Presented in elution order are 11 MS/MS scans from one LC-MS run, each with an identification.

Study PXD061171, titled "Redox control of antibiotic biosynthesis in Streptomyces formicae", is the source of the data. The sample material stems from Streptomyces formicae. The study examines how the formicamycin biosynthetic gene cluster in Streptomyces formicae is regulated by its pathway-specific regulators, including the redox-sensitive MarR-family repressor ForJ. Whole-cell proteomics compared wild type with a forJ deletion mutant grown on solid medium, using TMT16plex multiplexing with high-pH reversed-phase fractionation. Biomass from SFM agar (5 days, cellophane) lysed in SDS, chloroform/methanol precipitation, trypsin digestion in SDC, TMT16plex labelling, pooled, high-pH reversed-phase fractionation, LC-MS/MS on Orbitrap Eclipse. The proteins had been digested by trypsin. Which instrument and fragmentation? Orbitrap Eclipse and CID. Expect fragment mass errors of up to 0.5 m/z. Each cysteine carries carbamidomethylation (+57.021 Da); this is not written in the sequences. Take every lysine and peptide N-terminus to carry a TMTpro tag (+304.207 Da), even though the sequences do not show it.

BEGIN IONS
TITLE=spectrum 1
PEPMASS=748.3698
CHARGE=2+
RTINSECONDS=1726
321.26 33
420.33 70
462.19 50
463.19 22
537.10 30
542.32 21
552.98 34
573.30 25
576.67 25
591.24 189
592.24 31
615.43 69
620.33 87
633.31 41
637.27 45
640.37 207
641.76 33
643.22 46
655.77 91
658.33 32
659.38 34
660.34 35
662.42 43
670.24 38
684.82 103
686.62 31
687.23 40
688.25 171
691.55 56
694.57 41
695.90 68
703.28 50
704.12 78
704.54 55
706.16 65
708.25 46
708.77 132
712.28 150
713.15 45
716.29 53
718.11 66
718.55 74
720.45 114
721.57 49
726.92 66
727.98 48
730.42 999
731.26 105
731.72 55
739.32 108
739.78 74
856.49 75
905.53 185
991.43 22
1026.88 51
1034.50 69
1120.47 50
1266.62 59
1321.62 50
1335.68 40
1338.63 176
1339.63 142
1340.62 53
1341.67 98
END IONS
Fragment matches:
mz,ion
591.24,y5 or b3
905.53,b6 or y8
688.25,y6-H2O
739.32,p-H2O²⁺
1034.50,b7
706.16,y6
462.19,y4
1120.47,y10
1321.62,b10
662.42,b4
Best candidate: ASQAQDEASER
Match probability: 99%

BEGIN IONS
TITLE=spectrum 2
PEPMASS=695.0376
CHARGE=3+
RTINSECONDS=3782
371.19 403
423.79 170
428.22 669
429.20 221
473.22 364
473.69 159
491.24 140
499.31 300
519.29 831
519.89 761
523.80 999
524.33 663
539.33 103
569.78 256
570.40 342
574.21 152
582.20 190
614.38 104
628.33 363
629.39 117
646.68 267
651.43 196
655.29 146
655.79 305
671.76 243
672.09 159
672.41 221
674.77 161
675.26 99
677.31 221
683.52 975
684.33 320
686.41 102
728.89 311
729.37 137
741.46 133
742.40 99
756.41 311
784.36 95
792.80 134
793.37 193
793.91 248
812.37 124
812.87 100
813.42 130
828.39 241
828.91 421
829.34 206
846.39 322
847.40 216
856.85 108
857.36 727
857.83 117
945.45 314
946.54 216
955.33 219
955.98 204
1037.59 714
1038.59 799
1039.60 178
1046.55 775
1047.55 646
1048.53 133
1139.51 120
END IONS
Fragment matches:
mz,ion
519.29,y10²⁺
1046.55,b7
857.36,b14²⁺
1037.59,y10
428.22,y4
1047.55,b7 M+1
828.91,b13²⁺
371.19,y3
473.22,b2-H2O or b6²⁺
628.33,y6
846.39,b5
945.45,b6
499.31,y5
569.78,y11²⁺
671.76,b10²⁺
429.20,y4 M+1
946.54,b6 M+1
847.40,b5 M+1
793.37,b12²⁺
491.24,b2
741.46,y7
812.37,y8
629.39,y6 M+1
Best candidate: GEPEEVTPQALEAGPVR
Match probability: 99%

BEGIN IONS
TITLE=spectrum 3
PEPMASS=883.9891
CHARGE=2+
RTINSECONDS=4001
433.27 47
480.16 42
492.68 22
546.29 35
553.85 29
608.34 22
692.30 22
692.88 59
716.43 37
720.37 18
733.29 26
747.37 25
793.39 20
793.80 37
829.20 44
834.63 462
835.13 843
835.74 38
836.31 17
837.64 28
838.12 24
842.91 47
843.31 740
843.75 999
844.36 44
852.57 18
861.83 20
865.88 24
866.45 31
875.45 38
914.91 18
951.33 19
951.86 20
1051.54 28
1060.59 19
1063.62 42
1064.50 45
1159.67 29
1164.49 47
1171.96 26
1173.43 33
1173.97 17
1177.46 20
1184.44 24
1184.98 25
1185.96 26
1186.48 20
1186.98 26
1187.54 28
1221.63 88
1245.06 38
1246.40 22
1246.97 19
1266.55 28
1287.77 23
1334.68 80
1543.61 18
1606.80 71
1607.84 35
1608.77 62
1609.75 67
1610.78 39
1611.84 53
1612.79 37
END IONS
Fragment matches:
mz,ion
835.13,y7
1221.63,y11
1334.68,y12
1164.49,y10
433.27,b1
480.16,y4
716.43,b4
546.29,b2
1159.67,b8
1051.54,y9
1287.77,b9
608.34,y5
1060.59,b7
Best candidate: QLGLSEQVQFTGR
Match probability: 90%

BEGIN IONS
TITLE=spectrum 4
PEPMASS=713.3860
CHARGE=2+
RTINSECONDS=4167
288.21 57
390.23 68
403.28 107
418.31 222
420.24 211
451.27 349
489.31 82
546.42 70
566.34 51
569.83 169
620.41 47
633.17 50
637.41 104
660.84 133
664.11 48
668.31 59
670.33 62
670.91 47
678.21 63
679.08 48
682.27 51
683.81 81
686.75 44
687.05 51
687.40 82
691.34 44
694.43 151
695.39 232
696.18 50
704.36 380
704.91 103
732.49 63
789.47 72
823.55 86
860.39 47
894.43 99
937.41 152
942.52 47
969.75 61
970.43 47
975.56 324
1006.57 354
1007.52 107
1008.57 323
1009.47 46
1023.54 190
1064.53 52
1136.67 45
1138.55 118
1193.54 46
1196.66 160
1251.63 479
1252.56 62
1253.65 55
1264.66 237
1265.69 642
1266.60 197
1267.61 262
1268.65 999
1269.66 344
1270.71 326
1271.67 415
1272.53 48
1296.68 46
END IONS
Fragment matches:
mz,ion
1251.63,b10
704.36,p-H2O²⁺
1023.54,b8
403.28,y3
637.41,b4
894.43,b7
823.55,b6
789.47,y7
1252.56,b10 M+1
1064.53,y10
1136.67,b9
Best candidate: GGAFSVAELDR
Match probability: 85%

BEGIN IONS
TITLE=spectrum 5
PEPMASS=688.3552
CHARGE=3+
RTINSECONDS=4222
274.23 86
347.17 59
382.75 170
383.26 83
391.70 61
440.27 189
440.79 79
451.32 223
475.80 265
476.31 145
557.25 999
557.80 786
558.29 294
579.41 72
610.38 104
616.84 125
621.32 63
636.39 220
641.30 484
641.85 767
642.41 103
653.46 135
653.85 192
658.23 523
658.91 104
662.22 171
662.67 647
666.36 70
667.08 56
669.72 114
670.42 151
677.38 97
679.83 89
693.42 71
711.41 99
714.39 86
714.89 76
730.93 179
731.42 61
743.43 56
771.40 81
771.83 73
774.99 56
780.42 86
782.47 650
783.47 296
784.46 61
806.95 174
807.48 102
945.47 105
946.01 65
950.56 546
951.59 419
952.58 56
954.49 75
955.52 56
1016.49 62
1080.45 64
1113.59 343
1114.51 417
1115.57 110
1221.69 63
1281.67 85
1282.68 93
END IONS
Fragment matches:
mz,ion
557.25,y10²⁺
782.47,b5
950.56,b7
641.30,y12²⁺
951.59,b7 M+1
1113.59,y10
783.47,b5 M+1
451.32,y8-H2O²⁺
440.27,a1 or b6²⁺
945.47,b16²⁺
610.38,b3
711.41,b4
274.23,y2
1281.67,y12
693.42,b4-H2O
1016.49,y9
743.43,y6-H2O
Best candidate: YAATAPAPPSADWADVR
Match probability: 90%

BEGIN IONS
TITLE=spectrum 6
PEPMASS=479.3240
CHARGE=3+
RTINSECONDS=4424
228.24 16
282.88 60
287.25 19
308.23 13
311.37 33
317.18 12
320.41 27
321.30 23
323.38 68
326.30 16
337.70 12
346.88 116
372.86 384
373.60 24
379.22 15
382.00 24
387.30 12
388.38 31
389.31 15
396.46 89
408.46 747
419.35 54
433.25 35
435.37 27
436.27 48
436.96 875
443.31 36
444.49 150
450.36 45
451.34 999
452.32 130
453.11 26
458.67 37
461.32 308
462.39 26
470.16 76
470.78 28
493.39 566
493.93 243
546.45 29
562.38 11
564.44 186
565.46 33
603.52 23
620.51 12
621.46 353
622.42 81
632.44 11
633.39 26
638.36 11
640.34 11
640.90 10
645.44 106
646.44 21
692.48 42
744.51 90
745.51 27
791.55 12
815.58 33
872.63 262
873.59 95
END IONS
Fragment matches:
mz,ion
451.34,y1
436.96,b6²⁺
408.46,b5²⁺
493.39,b7²⁺
372.86,b4²⁺
621.46,y3
872.63,b6
564.44,y2
452.32,y1 M+1
346.88,y4²⁺
645.44,b3
873.59,b6 M+1
744.51,b4
396.46,y5²⁺
622.42,y3 M+1
692.48,y4
433.25,b1
311.37,y3²⁺
565.46,y2 M+1
815.58,b5
745.51,b4 M+1
603.52,y3-H2O
646.44,b3 M+1
791.55,y5
Best candidate: QLVVAGIK
Match probability: 90%

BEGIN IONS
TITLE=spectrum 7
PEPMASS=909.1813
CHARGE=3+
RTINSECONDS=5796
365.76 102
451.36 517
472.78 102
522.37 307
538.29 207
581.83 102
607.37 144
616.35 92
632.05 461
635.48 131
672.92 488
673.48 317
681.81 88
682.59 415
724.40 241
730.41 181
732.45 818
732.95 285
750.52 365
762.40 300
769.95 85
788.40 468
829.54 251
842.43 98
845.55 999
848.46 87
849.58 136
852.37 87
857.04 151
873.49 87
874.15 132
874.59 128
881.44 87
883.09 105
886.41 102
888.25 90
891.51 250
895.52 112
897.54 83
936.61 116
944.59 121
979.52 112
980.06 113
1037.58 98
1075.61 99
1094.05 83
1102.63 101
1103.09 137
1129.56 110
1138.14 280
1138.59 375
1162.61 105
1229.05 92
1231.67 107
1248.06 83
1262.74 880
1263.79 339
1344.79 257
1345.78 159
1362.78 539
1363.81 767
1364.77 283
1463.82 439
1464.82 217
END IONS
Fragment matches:
mz,ion
1262.74,y9
732.45,b12²⁺
1363.81,y10
1362.78,b11
451.36,y1
672.92,b11-H2O²⁺
632.05,y9²⁺
1463.82,b12
682.59,y10²⁺
1138.59,b20²⁺
750.52,y4
1263.79,y9 M+1
522.37,y2
1364.77,y10 M+1
1344.79,b11-H2O
829.54,b6
891.51,y14²⁺
1464.82,b12 M+1
1345.78,b11-H2O M+1
849.58,y5
635.48,y3
944.59,b7
936.61,y6
895.52,b15²⁺
979.52,b17-H2O²⁺
1231.67,b10-H2O
1162.61,b9
1102.63,b19²⁺ or y18-H2O²⁺
1075.61,b8
1037.58,y7
616.35,b10-H2O²⁺
681.81,b11²⁺
Best candidate: AGALIVDMSSITPQTSVDLAK
Match probability: 99%

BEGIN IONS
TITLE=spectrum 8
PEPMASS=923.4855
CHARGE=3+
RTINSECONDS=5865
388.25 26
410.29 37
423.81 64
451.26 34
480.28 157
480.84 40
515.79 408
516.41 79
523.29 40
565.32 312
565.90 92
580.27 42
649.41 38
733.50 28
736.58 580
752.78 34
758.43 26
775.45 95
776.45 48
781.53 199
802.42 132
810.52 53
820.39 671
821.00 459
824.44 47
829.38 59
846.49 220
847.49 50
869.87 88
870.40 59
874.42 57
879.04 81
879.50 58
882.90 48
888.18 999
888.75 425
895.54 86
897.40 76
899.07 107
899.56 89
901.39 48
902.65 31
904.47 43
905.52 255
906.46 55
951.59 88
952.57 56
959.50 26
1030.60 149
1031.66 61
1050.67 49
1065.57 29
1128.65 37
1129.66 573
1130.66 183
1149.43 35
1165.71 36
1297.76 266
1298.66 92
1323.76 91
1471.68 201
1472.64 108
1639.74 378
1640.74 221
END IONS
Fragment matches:
mz,ion
820.39,y16²⁺
736.58,y14²⁺
1129.66,b8
515.79,b7²⁺
1639.74,y16
565.32,b8²⁺
1297.76,b10
905.52,y18²⁺
1640.74,y16 M+1
846.49,b5
1471.68,y14
1130.66,b8 M+1
480.28,b6²⁺
1030.60,b7
1472.64,y14 M+1
775.45,b4
1298.66,b10 M+1
869.87,y17²⁺
1031.66,b7 M+1
810.52,b14²⁺
847.49,b5 M+1
776.45,b4 M+1
1149.43,y10
959.50,b6
Best candidate: ELLDALAVPAPPGACEDDLSAALR
Match probability: 90%

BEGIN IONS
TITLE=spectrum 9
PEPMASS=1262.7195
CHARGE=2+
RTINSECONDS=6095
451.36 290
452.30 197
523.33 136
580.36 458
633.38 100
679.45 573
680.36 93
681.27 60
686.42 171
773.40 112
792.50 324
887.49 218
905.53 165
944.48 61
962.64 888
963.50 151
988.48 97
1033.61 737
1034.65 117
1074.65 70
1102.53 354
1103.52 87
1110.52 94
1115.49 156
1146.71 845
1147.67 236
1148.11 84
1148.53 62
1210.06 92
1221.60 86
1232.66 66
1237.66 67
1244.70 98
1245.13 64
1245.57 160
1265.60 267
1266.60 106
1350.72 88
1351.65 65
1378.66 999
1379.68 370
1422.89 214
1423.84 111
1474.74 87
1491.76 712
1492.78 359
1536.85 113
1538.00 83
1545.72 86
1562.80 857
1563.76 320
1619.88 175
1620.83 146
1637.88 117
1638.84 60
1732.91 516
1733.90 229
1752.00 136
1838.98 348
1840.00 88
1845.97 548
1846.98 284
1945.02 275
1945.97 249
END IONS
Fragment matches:
mz,ion
1378.66,b9
962.64,y6
1562.80,b11
1146.71,y8
1033.61,y7
1491.76,b10
679.45,y3
1845.97,b14
1732.91,b13
580.36,y2
1379.68,b9 M+1
1492.78,b10 M+1
1102.53,b7
1838.98,y14
792.50,y4
1563.76,b11 M+1
451.36,y1
1846.98,b14 M+1
1945.02,b15
1265.60,b8
1945.97,b15 M+1
1147.67,y8 M+1
1733.90,b13 M+1
887.49,b5
1422.89,y10
452.30,b1
1619.88,b12
686.42,b3
905.53,y5
963.50,y6 M+1
1620.83,b12 M+1
523.33,b2
1752.00,y13
1637.88,y12
1034.65,y7 M+1
1536.85,y11
773.40,b4
1423.84,y10 M+1
1266.60,b8 M+1
988.48,b6
680.36,y3 M+1
1350.72,a9
1840.00,y14 M+1
1103.52,b7 M+1
1474.74,b10-NH3
1545.72,b11-NH3
1538.00,y11 M+1
1074.65,a7
1237.66,a8
944.48,y6-H2O
1638.84,y12 M+1
Best candidate: FAYSNTNYILAGLIVEK
Match probability: 99%

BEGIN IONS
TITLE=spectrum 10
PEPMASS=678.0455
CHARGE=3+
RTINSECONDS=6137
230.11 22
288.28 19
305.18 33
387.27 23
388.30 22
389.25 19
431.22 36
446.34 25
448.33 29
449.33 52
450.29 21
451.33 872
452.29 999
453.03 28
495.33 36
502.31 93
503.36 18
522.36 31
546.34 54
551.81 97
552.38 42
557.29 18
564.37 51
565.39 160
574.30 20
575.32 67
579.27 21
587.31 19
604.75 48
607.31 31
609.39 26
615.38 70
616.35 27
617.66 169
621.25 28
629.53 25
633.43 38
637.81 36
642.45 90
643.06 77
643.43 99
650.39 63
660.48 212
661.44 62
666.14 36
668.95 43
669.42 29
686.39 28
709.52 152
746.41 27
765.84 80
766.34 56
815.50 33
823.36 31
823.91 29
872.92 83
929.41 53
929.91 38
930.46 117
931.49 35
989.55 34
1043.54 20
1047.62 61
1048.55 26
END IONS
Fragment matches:
mz,ion
709.52,b11²⁺
930.46,y8
551.81,b8²⁺
502.31,y4
872.92,b14²⁺
546.34,b3
633.43,b4
931.49,y8 M+1
989.55,b7
815.50,y7
522.36,y9²⁺
669.42,y6-NH3
686.39,y6
746.41,b5
387.27,y3
1043.54,y9
288.28,y2
503.36,y4 M+1
Best candidate: GALSLDQLDEALDVLR
Match probability: 90%

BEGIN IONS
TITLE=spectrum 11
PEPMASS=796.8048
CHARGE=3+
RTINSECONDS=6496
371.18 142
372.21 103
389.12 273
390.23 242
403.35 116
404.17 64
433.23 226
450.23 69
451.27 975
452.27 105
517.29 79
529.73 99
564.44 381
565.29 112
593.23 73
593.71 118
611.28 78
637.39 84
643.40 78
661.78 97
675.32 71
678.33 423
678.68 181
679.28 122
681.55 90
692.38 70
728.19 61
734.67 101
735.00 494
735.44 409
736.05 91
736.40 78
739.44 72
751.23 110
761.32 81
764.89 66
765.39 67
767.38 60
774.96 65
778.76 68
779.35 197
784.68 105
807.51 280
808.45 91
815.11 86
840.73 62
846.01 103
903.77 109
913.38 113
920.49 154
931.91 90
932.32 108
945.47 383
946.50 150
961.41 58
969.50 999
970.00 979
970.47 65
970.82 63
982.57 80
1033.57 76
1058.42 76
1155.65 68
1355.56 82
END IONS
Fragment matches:
mz,ion
969.50,b17²⁺
451.27,y1
735.00,b13²⁺
678.33,b12²⁺
945.47,b8
564.44,y2
807.51,y4
433.23,b2
779.35,y11²⁺
920.49,y5
946.50,b8 M+1
913.38,b16²⁺
565.29,y2 M+1
452.27,y1 M+1
808.45,y4 M+1
1355.56,b12
517.29,y6²⁺
1033.57,y6
675.32,y3-NH3
692.38,y3
1155.65,b10
Best candidate: GAPGTGSLPLEALLDQLK
Match probability: 99%